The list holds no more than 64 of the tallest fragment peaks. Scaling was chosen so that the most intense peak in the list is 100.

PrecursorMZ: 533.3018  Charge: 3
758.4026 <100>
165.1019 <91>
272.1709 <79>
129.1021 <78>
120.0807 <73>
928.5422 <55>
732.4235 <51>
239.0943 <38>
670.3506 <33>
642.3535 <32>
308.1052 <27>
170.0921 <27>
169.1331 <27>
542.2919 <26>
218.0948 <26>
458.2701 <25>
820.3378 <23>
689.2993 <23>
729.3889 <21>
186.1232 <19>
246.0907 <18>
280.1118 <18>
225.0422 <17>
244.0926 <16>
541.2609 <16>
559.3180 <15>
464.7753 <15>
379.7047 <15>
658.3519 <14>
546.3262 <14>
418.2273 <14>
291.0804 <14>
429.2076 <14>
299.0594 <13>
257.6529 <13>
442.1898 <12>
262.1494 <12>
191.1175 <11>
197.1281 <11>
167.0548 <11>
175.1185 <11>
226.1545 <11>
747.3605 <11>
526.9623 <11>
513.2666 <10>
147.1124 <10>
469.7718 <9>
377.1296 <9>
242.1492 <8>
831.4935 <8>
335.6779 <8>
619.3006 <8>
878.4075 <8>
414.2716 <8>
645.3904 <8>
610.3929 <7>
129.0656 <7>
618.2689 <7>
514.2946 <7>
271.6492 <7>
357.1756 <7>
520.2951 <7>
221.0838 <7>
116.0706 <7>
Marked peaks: y1-H2O (129.1021) | y9 (928.5422) | y7 (732.4235) | b7 (670.3506) | a7 (642.3535) | b6 (542.2919) | b2 (186.1232) | internal GGE (244.0926) | y9^2 (464.7753) | y5 (546.3262) | y4 (418.2273) | b5 (429.2076) | y1 (147.1124) | y8 (831.4935) | b7^2 (335.6779) | internal VSVK (414.2716) | y6 (645.3904) | internal PVSVKV (610.3929) | a6 (514.2946) | b6^2 (271.6492) | internal GGEI (357.1756) | y10-NH3^2 (520.2951)
Proposed peptide: GKGGEIQPVSVKVGDK
Posterior probability: 0.99
Modified residues: none | Calculated mass: 1596.8835 Da | Intensity explained: 33% | Cleavages seen: 10 of 15 | Protein match: 10 kDa heat shock protein, mitochondrial (HSPE1, P61604) | Protein positions: 55-70 | Taxon: Homo sapiens | Observed mass: 1596.884 Da | Residues whose order the peaks leave open: G1-K2, G3-E5, V13-D15

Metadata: The study covers Homo sapiens and Mus musculus. Enzyme used for proteolysis: trypsin. Acquisition instrument: Q Exactive.